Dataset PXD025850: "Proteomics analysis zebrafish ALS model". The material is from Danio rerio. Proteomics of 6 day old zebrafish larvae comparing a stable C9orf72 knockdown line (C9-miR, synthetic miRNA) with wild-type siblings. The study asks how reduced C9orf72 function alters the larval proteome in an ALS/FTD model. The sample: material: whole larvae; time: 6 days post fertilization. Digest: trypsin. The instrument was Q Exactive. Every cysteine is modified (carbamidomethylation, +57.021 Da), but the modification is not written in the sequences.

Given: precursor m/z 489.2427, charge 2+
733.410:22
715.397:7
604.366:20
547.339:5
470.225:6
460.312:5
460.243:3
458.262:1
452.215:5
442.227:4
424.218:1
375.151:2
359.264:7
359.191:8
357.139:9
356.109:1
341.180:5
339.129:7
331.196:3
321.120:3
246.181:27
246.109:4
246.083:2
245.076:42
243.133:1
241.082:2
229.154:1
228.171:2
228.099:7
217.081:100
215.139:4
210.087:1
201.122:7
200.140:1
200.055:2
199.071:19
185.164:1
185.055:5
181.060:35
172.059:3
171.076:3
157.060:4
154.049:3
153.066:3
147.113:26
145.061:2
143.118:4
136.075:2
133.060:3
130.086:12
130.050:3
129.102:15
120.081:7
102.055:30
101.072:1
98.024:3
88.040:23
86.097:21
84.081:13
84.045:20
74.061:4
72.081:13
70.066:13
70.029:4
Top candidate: DEEGSTIVK (almost certain)
Chemical formula: C40H68N10O18
Calculated monoisotopic mass: 976.4713 Da
Intensity explained: 71%
Source protein: Phosphoglycerate kinase (pgk1, Q7ZV29)
Organism: Danio rerio
Order not shown by the fragments: D1-E2
Explained peaks: V immonium at 72.081; T immonium at 74.061; E-H2O immonium at 84.045; K-NH3 immonium at 84.081; L/I immonium at 86.097; a_1 at 88.040; E immonium at 102.055; y_1-H2O at 129.102; y_1-NH3 at 130.086; int GS at 145.061; y_1 at 147.113; int TI at 215.139; a_2 at 217.081; int GST-H2O at 228.099; y_2-H2O at 228.171; y_2-NH3 at 229.154; b_2 at 245.076; int GST at 246.109; y_2 at 246.181; b_3-H2O at 356.109; int GSTI at 359.191; y_3 at 359.264; int EGST at 375.151; y_4 at 460.312; y_5 at 547.339; y_6 at 604.366; y_7-H2O at 715.397; y_7 at 733.410